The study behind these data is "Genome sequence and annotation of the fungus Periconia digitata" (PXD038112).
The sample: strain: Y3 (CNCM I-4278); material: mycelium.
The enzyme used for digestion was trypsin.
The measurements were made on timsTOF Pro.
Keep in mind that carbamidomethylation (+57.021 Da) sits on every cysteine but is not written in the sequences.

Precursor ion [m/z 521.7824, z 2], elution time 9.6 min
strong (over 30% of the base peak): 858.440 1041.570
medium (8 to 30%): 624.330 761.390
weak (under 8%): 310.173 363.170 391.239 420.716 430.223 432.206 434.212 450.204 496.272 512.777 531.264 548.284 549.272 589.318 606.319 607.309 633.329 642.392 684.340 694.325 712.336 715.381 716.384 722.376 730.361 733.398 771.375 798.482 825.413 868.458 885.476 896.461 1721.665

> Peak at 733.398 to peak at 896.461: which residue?
A residue mass of 163.063, that of tyrosine (Y), matches the observed gap of 163.063.

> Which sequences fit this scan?
ALPHQSVYK
Posterior probability: 99%

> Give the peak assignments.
[(310.17, "y2"), (496.27, "y4"), (624.33, "y5"), (761.39, "y6"), (858.44, "y7"), (733.40, "b7"), (896.46, "b8"), (606.32, "y5-H2O"), (607.31, "y5-NH3"), (420.72, "y7-H2O^2+"), (715.38, "b7-H2O"), (868.46, "a8"), (512.78, "parent-H2O^2+"), (450.20, "internal PHQS"), (549.27, "internal PHQSV"), (712.34, "internal PHQSVY")]

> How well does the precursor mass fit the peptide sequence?
Theoretical m/z = 521.7876, thus error = -10.0 ppm.

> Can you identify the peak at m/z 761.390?
m/z 761.390 is assigned as y6, that is, the last 6 residues (HQSVYK), charge 1+.

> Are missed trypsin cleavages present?
The peptide contains none.